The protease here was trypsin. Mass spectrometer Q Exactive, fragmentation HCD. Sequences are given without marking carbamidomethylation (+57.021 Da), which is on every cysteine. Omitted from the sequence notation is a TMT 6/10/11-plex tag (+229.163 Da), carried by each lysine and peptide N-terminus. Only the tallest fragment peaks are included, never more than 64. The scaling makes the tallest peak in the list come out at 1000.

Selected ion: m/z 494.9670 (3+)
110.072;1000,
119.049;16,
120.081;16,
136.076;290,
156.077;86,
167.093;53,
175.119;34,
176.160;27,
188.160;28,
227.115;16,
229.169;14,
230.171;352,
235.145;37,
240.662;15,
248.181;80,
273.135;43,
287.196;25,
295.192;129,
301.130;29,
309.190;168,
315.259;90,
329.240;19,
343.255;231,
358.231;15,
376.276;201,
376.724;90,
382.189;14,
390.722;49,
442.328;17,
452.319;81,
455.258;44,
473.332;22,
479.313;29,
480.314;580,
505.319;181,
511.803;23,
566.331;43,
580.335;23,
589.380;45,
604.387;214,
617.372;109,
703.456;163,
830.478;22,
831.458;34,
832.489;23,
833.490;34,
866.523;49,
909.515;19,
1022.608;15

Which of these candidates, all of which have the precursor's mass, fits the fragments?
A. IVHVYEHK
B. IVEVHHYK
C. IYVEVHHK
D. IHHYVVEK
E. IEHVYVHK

IHHYVVEK (D). The matched b and y ions number 3 for A, 3 for B, 3 for C, 11 for D and 2 for E.

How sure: 99%
Fragment matches: 110.072 [imm(H)], 136.076 [imm(Y)], 230.171 [whole tag], 240.662 [b2^2+], 273.135 [int. HY-28], 301.130 [int. HY], 309.190 [b3^2+], 315.259 [a1], 343.255 [b1], 376.276 [y1], 390.722 [b4^2+], 452.319 [a2], 480.314 [b2], 505.319 [y2], 589.380 [a3], 604.387 [y3], 617.372 [b3], 703.456 [y4], 866.523 [y5]